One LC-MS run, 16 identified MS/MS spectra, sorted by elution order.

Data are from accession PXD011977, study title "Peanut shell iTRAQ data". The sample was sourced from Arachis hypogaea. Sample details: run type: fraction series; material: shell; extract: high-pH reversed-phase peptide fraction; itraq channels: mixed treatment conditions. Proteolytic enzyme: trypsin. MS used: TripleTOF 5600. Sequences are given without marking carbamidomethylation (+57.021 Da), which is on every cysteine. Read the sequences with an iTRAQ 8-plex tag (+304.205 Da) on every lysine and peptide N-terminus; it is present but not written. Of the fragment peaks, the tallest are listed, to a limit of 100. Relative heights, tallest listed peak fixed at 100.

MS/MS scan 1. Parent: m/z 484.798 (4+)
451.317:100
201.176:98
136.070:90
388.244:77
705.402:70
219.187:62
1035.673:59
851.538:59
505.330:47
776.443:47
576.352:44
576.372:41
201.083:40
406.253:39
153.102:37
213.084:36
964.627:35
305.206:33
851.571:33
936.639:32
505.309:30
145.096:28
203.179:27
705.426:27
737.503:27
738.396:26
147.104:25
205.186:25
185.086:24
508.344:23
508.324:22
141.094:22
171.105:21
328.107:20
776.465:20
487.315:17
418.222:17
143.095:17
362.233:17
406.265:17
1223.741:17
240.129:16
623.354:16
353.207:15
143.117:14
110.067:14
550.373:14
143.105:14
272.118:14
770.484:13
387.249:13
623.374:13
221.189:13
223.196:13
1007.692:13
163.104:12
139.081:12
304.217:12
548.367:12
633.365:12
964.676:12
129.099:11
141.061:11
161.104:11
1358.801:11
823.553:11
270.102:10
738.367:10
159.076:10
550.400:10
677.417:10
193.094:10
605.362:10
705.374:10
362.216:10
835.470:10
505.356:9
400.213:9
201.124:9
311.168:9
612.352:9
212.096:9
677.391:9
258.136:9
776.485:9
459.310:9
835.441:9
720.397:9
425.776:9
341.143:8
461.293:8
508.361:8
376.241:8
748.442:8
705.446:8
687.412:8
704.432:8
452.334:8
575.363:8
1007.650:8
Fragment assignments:
451.317  y1
737.503  b1
770.484  y4
823.553  a2
851.571  b2
936.639  a3
964.627  b3
1035.673  b4
1223.741  b6
Suggested sequence: KNIAMGYVK
Probability correct: 95%
Modifications: only the fixed ones
Molecular formula: C67[13C]21H150N21[15N]3O21S
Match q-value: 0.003

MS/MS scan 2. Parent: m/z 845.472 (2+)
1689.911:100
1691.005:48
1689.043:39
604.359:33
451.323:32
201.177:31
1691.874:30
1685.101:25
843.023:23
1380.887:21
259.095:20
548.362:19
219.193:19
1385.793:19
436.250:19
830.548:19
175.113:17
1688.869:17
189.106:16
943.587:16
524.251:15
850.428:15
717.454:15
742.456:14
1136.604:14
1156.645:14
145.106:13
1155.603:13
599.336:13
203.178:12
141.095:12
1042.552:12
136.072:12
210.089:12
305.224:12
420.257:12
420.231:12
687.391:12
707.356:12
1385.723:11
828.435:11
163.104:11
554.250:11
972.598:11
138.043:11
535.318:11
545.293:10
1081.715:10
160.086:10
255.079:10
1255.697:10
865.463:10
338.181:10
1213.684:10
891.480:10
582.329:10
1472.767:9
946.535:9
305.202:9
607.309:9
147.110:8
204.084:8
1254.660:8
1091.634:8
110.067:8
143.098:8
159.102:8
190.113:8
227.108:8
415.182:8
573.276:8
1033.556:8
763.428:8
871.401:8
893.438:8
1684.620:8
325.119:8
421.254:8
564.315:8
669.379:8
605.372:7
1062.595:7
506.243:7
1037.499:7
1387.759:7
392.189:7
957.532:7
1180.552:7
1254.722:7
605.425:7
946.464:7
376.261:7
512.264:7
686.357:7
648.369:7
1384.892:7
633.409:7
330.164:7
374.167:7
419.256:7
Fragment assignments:
436.250  b1
535.318  b2
599.336  y5
686.357  y6
763.428  b4
891.480  b5
1155.603  y10
1254.660  y11
1689.911  p
Suggested sequence: MVLDQLSPNNVR
Probability correct: 90%
Modifications: only the fixed ones
Molecular formula: C65[13C]7H124N21[15N]O22S
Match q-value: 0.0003

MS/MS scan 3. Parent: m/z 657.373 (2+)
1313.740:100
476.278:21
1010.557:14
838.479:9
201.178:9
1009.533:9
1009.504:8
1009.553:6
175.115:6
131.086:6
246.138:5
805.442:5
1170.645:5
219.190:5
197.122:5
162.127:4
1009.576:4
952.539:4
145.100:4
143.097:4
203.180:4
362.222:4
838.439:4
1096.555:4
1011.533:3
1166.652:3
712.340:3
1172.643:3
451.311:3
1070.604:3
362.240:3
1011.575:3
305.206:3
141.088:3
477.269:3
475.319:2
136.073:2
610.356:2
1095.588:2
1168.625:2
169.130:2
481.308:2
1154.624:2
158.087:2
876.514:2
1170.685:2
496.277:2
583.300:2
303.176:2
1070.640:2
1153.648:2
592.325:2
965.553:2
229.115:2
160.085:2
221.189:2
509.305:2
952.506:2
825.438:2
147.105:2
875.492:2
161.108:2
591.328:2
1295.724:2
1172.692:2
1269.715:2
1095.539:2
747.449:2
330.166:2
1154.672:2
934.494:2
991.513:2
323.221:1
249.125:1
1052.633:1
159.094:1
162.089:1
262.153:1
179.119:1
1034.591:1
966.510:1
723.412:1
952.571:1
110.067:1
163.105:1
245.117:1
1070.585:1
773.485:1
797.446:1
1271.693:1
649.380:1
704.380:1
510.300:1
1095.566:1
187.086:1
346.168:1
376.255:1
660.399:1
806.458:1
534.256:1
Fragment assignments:
262.153  y2
346.168  y3-NH3
362.240  b1
476.278  y4
481.308  a2
509.305  b2
610.356  b3
704.380  y6
805.442  y7
934.494  y8-H2O
952.506  y8
1034.591  b7-H2O
1313.740  p
Suggested sequence: GFTLDLTSR
Probability correct: 90%
Modifications: only the fixed ones
Molecular formula: C51[13C]7H96N15[15N]O18
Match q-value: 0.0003

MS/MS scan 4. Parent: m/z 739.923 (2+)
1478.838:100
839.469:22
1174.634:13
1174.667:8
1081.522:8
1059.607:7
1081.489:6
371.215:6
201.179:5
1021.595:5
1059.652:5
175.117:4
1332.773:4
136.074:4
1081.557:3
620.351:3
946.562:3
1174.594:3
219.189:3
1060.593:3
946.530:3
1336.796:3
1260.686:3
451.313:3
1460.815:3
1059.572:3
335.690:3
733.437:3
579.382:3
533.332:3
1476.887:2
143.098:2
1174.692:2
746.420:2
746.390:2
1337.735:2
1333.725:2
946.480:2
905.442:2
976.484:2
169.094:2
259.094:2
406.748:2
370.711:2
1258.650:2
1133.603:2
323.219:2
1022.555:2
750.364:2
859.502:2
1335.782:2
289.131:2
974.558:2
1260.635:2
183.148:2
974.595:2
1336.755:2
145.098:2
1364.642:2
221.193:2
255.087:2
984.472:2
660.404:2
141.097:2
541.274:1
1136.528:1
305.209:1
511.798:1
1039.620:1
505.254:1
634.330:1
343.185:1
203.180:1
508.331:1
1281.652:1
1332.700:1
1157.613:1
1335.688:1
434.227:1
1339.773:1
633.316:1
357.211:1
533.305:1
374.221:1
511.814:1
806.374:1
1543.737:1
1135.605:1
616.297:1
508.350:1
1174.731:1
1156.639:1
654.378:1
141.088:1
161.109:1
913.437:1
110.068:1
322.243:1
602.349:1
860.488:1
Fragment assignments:
175.117  y1
289.131  y2-NH3
505.254  y4
533.332  b2
602.349  b3-H2O
616.297  y5-NH3
620.351  b3
633.316  y5
733.437  b4
746.390  y6
946.530  y8
974.595  b6
1059.607  y9
1156.639  b8-NH3
1478.838  p
Suggested sequence: DLSLLQAQMR
Probability correct: 90%
Modifications: only the fixed ones
Molecular formula: C56[13C]7H111N18[15N]O19S
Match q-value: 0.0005

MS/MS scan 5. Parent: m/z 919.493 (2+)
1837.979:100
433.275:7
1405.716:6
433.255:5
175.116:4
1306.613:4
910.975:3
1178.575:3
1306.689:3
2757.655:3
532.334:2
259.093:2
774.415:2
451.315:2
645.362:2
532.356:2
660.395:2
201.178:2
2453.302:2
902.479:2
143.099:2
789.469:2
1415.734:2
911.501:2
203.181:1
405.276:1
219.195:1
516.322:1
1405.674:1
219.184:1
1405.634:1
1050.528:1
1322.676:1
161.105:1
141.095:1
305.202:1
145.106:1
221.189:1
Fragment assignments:
175.116  y1
405.276  a1
433.275  b1
516.322  y4
532.334  b2
645.362  y5
660.395  b3
774.415  y6
902.479  y7
910.975  p-NH3²⁺
1178.575  y9
1306.613  y10
1322.676  b8
1405.716  y11
1837.979  p
Suggested sequence: QVQEFQEEVLER
Probability correct: 99%
Modifications: only the fixed ones
Molecular formula: C73[13C]7H128N21[15N]O27
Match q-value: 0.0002

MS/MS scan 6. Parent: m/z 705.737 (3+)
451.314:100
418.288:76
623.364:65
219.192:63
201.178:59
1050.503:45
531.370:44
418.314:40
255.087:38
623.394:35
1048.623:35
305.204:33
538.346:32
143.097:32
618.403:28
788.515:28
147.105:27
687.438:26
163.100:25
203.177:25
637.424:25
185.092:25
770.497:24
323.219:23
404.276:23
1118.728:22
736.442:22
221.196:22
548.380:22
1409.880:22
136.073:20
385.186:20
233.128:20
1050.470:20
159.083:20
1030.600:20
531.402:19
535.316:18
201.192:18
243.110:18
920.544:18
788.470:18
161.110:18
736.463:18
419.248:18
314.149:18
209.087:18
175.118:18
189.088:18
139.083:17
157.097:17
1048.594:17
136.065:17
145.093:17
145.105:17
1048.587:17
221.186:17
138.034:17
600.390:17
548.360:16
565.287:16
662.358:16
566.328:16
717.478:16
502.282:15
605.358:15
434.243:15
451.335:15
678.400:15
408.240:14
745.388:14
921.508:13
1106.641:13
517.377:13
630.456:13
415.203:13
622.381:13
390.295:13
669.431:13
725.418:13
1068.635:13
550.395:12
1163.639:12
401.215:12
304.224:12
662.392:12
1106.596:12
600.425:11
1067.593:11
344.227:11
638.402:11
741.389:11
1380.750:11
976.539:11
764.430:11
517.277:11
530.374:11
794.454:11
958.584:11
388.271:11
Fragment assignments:
390.295  a1
418.288  b1
451.314  y1
531.370  b2
600.390  b3-H2O
605.358  y3-H2O
618.403  b3
623.364  y3
687.438  b4-H2O
736.442  y4
788.470  b5-H2O
920.544  b6
1030.600  b7-H2O
1048.594  b7
1067.593  y7
Suggested sequence: LLSSTNQPSFLGDK
Probability correct: 90%
Modifications: only the fixed ones
Molecular formula: C80[13C]14H155N23[15N]2O29
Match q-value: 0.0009
Species: Arachis hypogaea

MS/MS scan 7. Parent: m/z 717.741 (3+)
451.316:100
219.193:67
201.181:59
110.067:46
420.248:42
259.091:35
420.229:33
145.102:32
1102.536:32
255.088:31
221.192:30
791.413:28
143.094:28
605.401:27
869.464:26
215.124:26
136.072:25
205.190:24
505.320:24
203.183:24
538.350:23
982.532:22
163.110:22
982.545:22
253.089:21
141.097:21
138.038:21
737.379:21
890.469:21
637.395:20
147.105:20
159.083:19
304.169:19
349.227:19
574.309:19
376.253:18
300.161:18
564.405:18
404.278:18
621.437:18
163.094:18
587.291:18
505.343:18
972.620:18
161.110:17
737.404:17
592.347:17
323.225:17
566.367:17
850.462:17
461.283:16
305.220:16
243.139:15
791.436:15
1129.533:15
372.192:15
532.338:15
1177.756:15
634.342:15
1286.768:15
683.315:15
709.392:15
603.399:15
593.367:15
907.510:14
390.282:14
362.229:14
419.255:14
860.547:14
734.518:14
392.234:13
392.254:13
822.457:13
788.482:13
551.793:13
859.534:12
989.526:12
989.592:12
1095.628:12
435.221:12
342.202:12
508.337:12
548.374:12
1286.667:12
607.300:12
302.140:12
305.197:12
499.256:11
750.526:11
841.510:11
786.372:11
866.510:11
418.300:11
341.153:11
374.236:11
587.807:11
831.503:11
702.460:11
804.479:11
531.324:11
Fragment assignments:
451.316  y1
564.405  y2
574.309  b3
587.291  b8²⁺
734.518  y4
737.379  b4
850.462  b5
1102.536  b7
1286.667  b9
Suggested sequence: DPGYIHDALMIGLK
Probability correct: 90%
Modifications: only the fixed ones
Molecular formula: C84[13C]14H159N23[15N]2O26S
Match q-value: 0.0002

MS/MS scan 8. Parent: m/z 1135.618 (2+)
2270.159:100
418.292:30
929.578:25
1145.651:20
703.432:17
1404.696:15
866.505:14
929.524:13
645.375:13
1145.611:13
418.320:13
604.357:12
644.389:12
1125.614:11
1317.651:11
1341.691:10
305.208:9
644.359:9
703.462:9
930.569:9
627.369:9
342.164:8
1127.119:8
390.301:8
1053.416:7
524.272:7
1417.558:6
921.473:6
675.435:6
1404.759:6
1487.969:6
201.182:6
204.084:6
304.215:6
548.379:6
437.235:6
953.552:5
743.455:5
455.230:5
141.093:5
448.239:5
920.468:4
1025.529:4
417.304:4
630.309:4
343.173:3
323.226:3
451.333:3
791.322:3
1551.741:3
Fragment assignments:
390.301  a1
418.292  b1
703.432  b3
743.455  y7
866.505  b4
929.524  y9
953.552  b5
1145.611  y11
1317.651  y13
1404.696  y14
Suggested sequence: IWVYSGDTDSVVPVTATR
Probability correct: 90%
Modifications: only the fixed ones
Molecular formula: C95[13C]7H160N25[15N]O32
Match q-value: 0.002

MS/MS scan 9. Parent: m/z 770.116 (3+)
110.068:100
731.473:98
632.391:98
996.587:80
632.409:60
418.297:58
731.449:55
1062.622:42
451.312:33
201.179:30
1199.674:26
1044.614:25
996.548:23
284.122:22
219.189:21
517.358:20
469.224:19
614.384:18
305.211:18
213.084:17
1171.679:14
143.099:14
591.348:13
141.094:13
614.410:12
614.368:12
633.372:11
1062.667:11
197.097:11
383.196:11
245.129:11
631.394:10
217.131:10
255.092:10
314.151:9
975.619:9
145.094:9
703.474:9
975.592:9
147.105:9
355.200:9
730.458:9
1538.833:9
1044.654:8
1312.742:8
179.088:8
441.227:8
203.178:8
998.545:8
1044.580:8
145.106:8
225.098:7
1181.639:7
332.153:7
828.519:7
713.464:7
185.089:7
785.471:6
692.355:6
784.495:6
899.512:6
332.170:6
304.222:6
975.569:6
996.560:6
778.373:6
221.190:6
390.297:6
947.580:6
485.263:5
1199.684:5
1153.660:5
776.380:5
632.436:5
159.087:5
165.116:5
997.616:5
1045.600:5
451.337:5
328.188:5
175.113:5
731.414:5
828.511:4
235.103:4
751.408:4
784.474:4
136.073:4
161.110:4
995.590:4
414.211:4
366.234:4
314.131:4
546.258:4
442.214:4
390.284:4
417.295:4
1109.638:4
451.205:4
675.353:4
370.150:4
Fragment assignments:
136.073  immonium Y
284.122  internal PDA
305.211  cleaved tag
390.297  a1
418.297  b1
451.312  y1
517.358  b2
546.258  internal PDAVY
614.384  y2
632.391  b3
731.449  b4
784.495  y4
828.511  b5
899.512  y5
947.580  a6
975.592  b6
996.560  y6
1044.614  b7-H2O
1062.622  b7
1109.638  y7
1171.679  a8
1181.639  b8-H2O
1199.674  b8
1312.742  b9
Suggested sequence: IVDVPFSHIPDAVYK
Probability correct: 99%
Modifications: only the fixed ones
Molecular formula: C95[13C]14H170N24[15N]2O28
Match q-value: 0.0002
Species: Arachis hypogaea

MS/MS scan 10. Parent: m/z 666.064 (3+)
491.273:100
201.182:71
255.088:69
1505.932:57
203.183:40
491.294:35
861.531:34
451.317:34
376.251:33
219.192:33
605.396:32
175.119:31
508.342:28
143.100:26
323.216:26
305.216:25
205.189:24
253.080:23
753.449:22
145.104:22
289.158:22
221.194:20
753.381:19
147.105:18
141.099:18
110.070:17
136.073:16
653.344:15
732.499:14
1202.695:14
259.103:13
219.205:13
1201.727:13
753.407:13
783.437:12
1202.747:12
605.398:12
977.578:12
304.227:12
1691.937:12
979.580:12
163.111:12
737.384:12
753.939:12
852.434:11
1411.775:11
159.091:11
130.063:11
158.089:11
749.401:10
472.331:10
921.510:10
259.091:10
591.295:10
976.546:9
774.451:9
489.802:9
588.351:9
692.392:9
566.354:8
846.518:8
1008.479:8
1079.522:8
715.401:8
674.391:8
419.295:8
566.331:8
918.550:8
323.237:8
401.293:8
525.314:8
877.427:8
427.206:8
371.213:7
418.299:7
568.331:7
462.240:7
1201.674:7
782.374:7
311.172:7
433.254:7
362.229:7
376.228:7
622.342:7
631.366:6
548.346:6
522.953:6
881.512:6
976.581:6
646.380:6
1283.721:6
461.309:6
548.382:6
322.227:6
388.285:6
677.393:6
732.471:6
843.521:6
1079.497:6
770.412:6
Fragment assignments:
158.089  y1-NH3
175.119  y1
376.251  b1
401.293  y3
472.331  y4
491.273  b2
568.331  b5²⁺
732.471  y6
753.449  y10²⁺
753.939  b8-H2O²⁺
843.521  y7-H2O
861.531  y7
976.546  y8
1411.775  b7
1691.937  b10-NH3
Suggested sequence: ADPKDEFLALLR
Probability correct: 99%
Modifications: only the fixed ones
Molecular formula: C77[13C]14H150N22[15N]2O25
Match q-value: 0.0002

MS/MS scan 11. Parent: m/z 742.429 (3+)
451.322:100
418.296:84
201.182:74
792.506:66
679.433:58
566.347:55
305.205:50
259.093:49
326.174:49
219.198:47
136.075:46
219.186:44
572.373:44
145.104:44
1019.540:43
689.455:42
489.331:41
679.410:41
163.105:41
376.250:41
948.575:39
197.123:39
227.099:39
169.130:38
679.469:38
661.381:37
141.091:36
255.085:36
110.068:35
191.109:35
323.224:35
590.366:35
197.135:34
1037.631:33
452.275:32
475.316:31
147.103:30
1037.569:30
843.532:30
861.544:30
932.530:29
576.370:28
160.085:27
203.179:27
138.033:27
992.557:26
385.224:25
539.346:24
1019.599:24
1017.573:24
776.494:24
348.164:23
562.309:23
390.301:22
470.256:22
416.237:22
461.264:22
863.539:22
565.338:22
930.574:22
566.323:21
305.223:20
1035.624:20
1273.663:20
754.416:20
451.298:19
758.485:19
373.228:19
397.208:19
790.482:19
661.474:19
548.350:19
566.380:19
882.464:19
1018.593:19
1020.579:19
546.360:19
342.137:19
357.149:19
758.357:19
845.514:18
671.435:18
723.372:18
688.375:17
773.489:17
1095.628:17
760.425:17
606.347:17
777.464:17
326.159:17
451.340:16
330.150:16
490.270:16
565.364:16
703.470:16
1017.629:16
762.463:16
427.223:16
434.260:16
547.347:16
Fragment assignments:
326.174  internal PVE
390.301  a1
397.208  internal PVEA
418.296  b1
451.322  y1
489.331  b2
566.347  y2
576.370  b3
671.435  b4-H2O
679.433  y3
689.455  b4
758.485  b5-H2O
760.425  y12-NH3²⁺
776.494  b5
792.506  y4
845.514  b6-H2O
863.539  y5
932.530  b7-H2O
1037.569  b8
Suggested sequence: LASLSSSSPVEAILDK
Probability correct: 99%
Modifications: only the fixed ones
Molecular formula: C84[13C]14H169N23[15N]2O32
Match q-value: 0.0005

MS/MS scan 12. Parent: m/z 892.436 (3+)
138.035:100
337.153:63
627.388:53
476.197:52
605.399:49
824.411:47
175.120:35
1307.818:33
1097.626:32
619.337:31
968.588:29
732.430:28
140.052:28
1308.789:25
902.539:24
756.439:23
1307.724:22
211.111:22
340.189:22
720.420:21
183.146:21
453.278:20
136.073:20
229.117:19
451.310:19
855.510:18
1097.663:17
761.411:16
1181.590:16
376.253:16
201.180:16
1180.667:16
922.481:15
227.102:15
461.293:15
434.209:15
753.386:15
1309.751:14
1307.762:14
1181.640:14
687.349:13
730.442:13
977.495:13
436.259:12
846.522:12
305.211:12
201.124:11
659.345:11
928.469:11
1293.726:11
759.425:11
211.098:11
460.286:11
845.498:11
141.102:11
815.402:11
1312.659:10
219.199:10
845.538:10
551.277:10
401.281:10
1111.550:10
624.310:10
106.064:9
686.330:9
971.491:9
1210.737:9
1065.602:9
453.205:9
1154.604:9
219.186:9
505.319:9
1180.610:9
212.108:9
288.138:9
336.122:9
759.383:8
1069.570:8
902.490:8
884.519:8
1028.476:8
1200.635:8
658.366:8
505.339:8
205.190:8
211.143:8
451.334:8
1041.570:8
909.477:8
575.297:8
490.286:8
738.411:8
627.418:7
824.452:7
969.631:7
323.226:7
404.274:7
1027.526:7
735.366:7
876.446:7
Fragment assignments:
136.073  immonium Y
175.120  y1
305.211  cleaved tag
436.259  b1
460.286  y4
551.277  b2
659.345  y6-NH3
735.366  b4-H2O
753.386  b4
824.411  b5
971.491  b6
1111.550  b8-H2O
Suggested sequence: MDTTAFGTAVENFYM[Oxidation]TDAITR
Probability correct: 90%
Modifications: oxidation on M15
Molecular formula: C109[13C]7H179N28[15N]O39S2
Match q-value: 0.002
Species: Arachis hypogaea

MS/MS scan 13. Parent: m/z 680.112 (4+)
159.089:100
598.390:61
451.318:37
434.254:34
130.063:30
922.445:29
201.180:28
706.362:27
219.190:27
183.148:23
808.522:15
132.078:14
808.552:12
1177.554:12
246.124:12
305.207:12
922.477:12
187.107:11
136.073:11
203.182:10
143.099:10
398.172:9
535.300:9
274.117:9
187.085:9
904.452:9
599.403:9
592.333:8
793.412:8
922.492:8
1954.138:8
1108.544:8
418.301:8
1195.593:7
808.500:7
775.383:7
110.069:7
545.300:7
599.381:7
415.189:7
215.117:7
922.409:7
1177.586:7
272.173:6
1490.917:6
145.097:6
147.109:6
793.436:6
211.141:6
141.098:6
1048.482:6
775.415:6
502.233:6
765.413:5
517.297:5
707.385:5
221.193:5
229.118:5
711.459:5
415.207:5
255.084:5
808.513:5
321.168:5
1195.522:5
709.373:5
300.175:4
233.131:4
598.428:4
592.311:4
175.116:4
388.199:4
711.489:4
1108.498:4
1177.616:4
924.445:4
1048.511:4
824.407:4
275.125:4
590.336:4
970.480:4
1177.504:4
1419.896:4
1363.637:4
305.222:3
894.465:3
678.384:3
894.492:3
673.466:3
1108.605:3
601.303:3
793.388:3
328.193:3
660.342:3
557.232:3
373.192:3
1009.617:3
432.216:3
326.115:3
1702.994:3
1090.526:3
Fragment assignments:
159.089  immonium W
434.254  b1
451.318  y1
517.297  b2-H2O
535.300  b2
592.333  b3
598.390  y2
706.362  b4
711.459  y3
775.383  b5-H2O
793.388  b5
808.522  y4
922.445  b6
1009.617  y6
1090.526  b7-H2O
1177.554  b8-H2O
1363.637  b9-H2O
Suggested sequence: ETGNSEWSWLDVSNPIFK
Probability correct: 99%
Modifications: only the fixed ones
Molecular formula: C110[13C]14H185N29[15N]2O37
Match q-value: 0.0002

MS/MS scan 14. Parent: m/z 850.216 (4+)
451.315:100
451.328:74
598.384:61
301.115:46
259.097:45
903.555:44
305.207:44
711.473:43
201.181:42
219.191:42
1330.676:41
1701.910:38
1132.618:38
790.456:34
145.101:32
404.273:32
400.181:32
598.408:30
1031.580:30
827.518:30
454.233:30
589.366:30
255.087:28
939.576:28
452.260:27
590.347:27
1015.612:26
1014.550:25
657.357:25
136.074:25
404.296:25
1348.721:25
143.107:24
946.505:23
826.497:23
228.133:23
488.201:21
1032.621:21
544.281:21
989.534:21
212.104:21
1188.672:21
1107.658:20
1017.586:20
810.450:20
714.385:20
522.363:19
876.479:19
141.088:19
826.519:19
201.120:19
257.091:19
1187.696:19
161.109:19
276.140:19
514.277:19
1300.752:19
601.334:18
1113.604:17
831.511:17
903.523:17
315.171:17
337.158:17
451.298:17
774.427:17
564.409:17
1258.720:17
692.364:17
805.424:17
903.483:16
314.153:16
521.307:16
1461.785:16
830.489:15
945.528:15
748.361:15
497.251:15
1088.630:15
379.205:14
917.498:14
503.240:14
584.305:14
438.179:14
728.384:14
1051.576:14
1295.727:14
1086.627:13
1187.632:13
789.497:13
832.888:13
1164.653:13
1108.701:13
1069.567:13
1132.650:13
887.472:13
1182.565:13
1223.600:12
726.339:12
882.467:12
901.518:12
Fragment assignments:
400.181  internal NIGD
451.315  y1
589.366  b3
598.384  y2
657.357  internal PALDLF
711.473  y3
826.497  y4
903.483  y14-H2O²⁺
903.523  b6
939.576  y5
1014.550  b7-NH3
1031.580  b7
1107.658  y7
1132.618  b8
1330.676  b10-H2O
1348.721  b10
1461.785  b11
Suggested sequence: VGQSNLQTSELLNIGDMEGPALDLFK
Probability correct: 90%
Modifications: only the fixed ones
Molecular formula: C135[13C]14H245N37[15N]2O48S
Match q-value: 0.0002

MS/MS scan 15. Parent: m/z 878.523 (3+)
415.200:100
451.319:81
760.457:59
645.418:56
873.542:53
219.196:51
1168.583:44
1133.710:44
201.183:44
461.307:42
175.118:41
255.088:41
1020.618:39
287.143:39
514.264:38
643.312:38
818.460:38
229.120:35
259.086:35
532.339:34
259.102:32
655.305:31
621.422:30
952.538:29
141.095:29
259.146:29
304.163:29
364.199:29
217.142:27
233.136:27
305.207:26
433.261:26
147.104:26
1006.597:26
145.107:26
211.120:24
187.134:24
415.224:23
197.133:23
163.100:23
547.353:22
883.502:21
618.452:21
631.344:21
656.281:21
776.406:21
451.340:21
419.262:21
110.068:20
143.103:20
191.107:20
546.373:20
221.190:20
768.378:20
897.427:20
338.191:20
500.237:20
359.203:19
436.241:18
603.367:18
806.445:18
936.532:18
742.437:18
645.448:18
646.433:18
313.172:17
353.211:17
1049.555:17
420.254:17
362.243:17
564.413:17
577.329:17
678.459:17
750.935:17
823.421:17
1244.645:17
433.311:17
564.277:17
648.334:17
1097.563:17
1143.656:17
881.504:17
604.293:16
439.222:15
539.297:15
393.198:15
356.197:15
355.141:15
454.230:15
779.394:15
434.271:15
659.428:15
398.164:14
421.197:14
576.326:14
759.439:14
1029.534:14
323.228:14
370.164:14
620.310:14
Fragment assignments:
110.068  immonium H
419.262  b1
433.311  y1-H2O
451.319  y1
532.339  b2
564.413  y2
645.418  b3
678.459  y3
742.437  b4-H2O
750.935  y11²⁺
760.457  b4
873.542  b5
1006.597  y7
1020.618  b6
1133.710  b7
1143.656  y8
Suggested sequence: NLIDLFIPFLHAGAENLK
Probability correct: 99%
Modifications: only the fixed ones
Molecular formula: C110[13C]14H197N29[15N]2O31
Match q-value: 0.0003

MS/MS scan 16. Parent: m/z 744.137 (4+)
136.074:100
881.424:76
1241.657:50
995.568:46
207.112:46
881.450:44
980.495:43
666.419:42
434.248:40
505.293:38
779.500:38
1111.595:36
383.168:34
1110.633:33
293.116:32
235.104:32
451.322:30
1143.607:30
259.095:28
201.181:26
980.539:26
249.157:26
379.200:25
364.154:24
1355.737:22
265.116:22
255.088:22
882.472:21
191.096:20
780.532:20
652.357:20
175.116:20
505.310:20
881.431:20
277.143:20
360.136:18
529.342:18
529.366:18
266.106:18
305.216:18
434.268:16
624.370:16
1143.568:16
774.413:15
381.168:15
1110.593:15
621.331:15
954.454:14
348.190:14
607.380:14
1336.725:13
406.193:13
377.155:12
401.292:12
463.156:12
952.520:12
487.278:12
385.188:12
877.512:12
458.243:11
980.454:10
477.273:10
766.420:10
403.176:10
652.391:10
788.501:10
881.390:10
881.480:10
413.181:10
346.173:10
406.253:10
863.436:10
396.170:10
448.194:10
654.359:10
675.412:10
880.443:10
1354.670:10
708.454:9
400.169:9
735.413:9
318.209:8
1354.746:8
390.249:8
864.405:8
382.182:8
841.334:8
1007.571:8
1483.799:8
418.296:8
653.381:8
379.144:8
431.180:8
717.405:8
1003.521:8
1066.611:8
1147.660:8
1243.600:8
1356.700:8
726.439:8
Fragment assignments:
136.074  immonium Y
175.116  y1
348.190  internal YIA
364.154  internal AYE
390.249  y6²⁺
401.292  y3
406.253  a1
434.248  b1
487.278  b2-H2O
505.293  b2
529.342  y4
621.331  y10²⁺
624.370  a3
652.357  b3
779.500  y6
863.436  b5-H2O
864.405  b5-NH3
881.431  b5
980.495  b6
995.568  y8
1110.593  y9
1143.568  b7
1336.725  y11-H2O
Suggested sequence: EAFNDVYIAYELMDTDLHQIIR
Probability correct: 99%
Modifications: only the fixed ones
Molecular formula: C127[13C]7H205N32[15N]O41S
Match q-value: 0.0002